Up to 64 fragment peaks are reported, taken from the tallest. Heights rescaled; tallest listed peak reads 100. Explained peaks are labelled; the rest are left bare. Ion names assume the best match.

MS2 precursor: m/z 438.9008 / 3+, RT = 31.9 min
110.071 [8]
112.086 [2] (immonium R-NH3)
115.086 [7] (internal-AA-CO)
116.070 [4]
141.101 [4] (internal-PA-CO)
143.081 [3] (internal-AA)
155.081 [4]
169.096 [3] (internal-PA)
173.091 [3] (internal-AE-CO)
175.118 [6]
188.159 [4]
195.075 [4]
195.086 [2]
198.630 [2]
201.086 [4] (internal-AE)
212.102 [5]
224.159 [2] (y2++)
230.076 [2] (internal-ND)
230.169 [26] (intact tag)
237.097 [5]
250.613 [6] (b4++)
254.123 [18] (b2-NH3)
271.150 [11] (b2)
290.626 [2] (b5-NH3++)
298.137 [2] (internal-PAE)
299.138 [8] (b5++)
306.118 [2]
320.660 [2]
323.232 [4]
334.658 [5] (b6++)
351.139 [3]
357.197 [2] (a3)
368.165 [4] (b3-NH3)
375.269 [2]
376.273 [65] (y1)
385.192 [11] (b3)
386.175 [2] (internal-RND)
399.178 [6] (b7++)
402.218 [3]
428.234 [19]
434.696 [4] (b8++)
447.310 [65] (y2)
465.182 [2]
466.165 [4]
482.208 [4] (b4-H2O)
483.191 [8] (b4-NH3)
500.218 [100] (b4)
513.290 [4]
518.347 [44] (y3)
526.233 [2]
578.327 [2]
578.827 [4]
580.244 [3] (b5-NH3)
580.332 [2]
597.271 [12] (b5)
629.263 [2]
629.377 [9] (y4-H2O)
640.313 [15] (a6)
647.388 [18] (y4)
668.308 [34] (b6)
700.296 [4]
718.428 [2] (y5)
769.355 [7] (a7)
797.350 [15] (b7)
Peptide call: NRNDPAEAAK[+229.1629], probability 99%
Modifications: a TMT 6/10/11-plex tag on K10 | Formula: C51[13C]4H92N17[15N]O19 | Monoisotopic mass: 1313.6891 Da | Share of listed intensity explained: 84% | Cleavages seen: 8 of 9 | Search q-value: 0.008 | Source protein: Major vault protein (Mvp, Q62667) | Species: Rattus norvegicus | Order not fixed by the main ion series: N1-R2

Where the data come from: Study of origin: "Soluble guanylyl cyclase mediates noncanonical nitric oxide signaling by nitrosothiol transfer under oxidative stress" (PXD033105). The study covers Mus musculus and Rattus norvegicus. The study asks how soluble guanylyl cyclase (GC1) alpha subunit transfers nitrosothiols to other proteins (transnitrosation) under oxidative stress, including to oxidized thioredoxin 1 and RhoA. Cysteine S-nitrosation targets were identified by TMT-labelled quantitative proteomics with biotin-switch enrichment of modified peptides. The proteins had been digested by trypsin. Measurements were performed with Q Exactive HF as the instrument.